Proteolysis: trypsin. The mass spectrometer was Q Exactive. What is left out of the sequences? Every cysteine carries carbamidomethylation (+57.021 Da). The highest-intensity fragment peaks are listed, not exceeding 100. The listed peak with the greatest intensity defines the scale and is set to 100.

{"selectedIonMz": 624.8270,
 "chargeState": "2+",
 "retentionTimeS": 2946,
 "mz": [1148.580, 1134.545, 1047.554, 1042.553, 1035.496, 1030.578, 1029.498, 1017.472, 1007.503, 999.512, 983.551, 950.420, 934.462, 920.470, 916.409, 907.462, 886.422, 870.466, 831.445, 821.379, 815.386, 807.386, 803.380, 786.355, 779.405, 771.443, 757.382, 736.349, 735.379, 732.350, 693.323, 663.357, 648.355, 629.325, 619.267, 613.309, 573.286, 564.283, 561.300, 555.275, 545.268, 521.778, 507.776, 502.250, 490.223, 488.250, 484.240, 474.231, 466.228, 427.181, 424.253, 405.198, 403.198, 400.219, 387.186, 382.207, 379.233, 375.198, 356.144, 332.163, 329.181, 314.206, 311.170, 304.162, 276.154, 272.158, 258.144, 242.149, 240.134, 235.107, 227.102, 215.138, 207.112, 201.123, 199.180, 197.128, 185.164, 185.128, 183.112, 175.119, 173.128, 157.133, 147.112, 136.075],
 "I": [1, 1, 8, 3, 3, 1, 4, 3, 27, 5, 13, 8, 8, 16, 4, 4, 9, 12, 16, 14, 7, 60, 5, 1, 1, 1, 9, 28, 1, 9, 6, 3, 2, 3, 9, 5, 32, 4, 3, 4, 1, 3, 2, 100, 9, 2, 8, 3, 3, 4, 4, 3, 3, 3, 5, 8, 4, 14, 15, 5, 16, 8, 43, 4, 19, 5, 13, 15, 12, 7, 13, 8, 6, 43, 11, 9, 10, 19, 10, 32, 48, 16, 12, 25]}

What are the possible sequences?
GAISIAYAPEEK (0.99)

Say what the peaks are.
136.075 = immonium Y, 147.112 = y1, 157.133 = internal AI-28, 173.128 = internal IS-28, 183.112 = internal IS-18, 185.128 = internal AI, 201.123 = internal IS, 207.112 = internal AY-28, 227.102 = internal PE, 235.107 = internal AY, 242.149 = b3, 258.144 = y2-18, 272.158 = internal AIS, 276.154 = y2, 311.170 = b4-18, 314.206 = internal ISI, 329.181 = b4, 332.163 = internal YAP, 356.144 = internal PEE, 387.186 = y3-18, 403.198 = internal AYAP, 405.198 = y3, 424.253 = b5-18, 427.181 = internal APEE, 484.240 = y4-18, 502.250 = y4, 555.275 = y5-18, 573.286 = y5, 736.349 = y6, 807.386 = y7, 920.470 = y8, 1007.503 = y9

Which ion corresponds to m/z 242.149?
m/z 242.149 is b3: the first 3 residues (GAI), charge 1+.

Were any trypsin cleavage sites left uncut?
No.

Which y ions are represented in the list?
y1, y2, y3, y4, y5, y6, y7, y8 and y9.